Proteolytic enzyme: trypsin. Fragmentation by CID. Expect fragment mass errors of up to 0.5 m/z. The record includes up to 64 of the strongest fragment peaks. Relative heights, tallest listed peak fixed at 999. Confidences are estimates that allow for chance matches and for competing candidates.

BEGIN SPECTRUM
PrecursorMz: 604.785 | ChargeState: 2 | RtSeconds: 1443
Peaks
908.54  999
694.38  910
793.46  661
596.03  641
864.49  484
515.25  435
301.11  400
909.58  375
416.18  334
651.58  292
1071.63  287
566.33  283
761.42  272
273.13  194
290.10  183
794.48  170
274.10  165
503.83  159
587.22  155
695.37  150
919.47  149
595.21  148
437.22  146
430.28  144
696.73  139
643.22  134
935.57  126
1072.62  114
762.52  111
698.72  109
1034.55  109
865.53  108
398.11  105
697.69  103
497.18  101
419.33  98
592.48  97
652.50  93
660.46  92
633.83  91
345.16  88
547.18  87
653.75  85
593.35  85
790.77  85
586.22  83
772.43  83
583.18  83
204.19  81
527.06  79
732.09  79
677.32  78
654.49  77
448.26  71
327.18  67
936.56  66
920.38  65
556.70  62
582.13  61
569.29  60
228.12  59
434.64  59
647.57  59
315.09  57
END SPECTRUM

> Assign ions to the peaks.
{"y2": 290.10, "y3": 419.33, "y4": 547.18, "y5": 660.46, "y6": 761.42, "y7": 908.54, "y8": 1071.63, "b2": 301.11, "b3": 448.26, "b7": 919.47, "b8": 1034.55, "b3-H2O": 430.28, "b6-H2O": 772.43, "a2 or y2-NH3": 273.13, "parent-H2O++": 596.03, "y6 13C": 762.52, "y7 13C": 909.58, "b7 13C": 920.38, "y8 13C": 1072.62}

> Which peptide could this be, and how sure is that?
HYFTLQEDR
Conf.: 0.99

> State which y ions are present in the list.
y2, y3, y4, y5, y6, y7 and y8.

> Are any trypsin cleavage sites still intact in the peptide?
None.

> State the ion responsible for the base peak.
m/z 908.54 is y7: the last 7 residues (FTLQEDR), charge 1+.

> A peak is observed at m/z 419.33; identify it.
m/z 419.33 corresponds to y3, i.e. the last 3 residues (EDR), charge 1+.